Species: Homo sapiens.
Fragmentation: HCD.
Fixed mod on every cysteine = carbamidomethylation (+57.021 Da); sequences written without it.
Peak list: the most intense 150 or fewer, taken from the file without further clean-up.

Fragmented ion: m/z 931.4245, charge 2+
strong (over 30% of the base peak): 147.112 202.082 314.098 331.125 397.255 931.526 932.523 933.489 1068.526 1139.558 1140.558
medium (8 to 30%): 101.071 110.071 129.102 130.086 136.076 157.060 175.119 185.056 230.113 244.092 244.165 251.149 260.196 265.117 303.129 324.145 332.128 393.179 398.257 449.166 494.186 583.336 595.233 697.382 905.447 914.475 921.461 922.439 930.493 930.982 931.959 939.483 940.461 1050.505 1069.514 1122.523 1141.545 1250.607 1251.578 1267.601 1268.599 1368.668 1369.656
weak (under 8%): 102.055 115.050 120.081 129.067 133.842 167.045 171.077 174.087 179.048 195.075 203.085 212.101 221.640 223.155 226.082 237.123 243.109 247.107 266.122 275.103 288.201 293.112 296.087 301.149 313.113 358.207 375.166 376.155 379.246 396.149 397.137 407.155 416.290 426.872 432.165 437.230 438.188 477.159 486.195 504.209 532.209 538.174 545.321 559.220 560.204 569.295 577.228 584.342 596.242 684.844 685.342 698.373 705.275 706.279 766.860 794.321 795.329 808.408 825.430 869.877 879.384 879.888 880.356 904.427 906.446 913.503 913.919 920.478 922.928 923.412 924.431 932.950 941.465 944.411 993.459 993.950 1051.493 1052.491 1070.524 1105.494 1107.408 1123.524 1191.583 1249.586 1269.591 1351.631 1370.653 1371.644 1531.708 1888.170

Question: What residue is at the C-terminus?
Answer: K = lysine.

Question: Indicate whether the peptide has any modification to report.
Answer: No.

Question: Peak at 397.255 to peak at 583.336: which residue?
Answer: The step is 186.081; tryptophan (W) has residue mass 186.079 and matches it.

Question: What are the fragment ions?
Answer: 147.112 is y1; 260.196 is y2; 397.255 is y3; 583.336 is y4; 697.382 is y5; 825.430 is y6; 939.483 is y7; 1068.526 is y8; 1139.558 is y9; 1267.601 is y10; 1368.668 is y11; 684.844 is y11(2+); 1531.708 is y12; 202.082 is b2; 331.125 is b3; 494.186 is b4; 595.233 is b5; 794.321 is b7; 129.102 is y1-H2O; 130.086 is y1-NH3; 379.246 is y3-H2O; 808.408 is y6-NH3; 1050.505 is y8-H2O; 1051.493 is y8-NH3; 1122.523 is y9-NH3; 1249.586 is y10-H2O; 1250.607 is y10-NH3; 1351.631 is y11-NH3; 879.384 is y14-NH3(2+); 185.056 is b2-NH3; 313.113 is b3-H2O; 314.098 is b3-NH3; 477.159 is b4-NH3; 577.228 is b5-H2O; 705.275 is b6-H2O; 706.279 is b6-NH3; 174.087 is a2; 303.129 is a3; 922.439 is precursor-H2O(2+); 922.928 is precursor-NH3(2+); 212.101 is int(TQ-H2O); 223.155 is int(HL-CO); 226.082 is int(NE-H2O); 230.113 is int(TQ); 237.123 is int(YT-CO); 243.109 is int(NQ); 244.092 is int(NE); 247.107 is int(YT-H2O); 251.149 is int(HL); 265.117 is int(YT); 275.103 is int(EY-H2O); 293.112 is int(EY); 301.149 is int(TQA); 324.145 is int(WH); 375.166 is int(YTQ-H2O); 393.179 is int(YTQ); 407.155 is int(NEY); 437.230 is int(WHL); 438.188 is int(NWH); 486.195 is int(ENQN); 101.071 is immonium Q; 102.055 is immonium E; 110.071 is immonium H; 136.076 is immonium Y; 203.085 is b2 isotope; 266.122 is int(YT) isotope; 332.128 is b3 isotope; 398.257 is y3 isotope; 584.342 is y4 isotope; 596.242 is b5 isotope; 685.342 is y11(2+) isotope; 795.329 is b7 isotope; 879.888 is y14-NH3(2+) isotope; 1052.491 is y8-NH3 isotope; 1123.524 is y9-NH3 isotope; 1140.558 is y9 isotope; 1268.599 is y10 isotope

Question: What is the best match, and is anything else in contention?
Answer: SNEYTQAENQNWHLK (0.99)

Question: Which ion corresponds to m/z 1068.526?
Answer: The peak at m/z 1068.526 is y8: the last 8 residues (ENQNWHLK), charge 1+.

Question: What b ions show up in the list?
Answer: b2, b3, b4, b5 and b7.

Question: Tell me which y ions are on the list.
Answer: y1, y2, y3, y4, y5, y6, y7, y8, y9, y10, y11 and y12.